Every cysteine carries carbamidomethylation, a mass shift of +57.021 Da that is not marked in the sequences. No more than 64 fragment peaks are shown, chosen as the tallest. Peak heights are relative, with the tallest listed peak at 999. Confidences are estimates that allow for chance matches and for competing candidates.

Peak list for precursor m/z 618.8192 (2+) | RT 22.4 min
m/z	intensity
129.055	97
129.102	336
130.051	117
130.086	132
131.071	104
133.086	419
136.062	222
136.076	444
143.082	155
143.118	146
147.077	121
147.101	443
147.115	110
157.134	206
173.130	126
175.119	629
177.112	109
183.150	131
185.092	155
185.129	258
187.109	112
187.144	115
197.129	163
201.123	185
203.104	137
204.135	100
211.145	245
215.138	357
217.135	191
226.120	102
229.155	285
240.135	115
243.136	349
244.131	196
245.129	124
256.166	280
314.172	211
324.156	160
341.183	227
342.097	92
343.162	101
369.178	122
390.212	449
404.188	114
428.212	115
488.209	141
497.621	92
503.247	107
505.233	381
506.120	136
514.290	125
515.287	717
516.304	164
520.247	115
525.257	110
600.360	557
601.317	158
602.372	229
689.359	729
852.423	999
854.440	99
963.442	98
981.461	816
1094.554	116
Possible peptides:
  AAIEYAITNDR (99%)
Modified residues: none
Molecular formula: C53H85N15O19
Explained intensity: 33%
Bond coverage: 7 of 10
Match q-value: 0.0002
Residues the ladder does not order: A6-I7, N9-D10
Peak labels: y7+ (852.423), y8+ (981.461), y6+ (689.359), y1+ (175.119), immonium Y (136.076), y4+ (505.233), b3+ (256.166), int. AIE (314.172), b2+ (143.082), y4-NH3+ (488.209), y9+ (1094.554), y3+ (404.188)

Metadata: The digesting enzyme was trypsin. Tandem mass spectra were obtained on Orbitrap Exploris 240 by means of HCD fragmentation.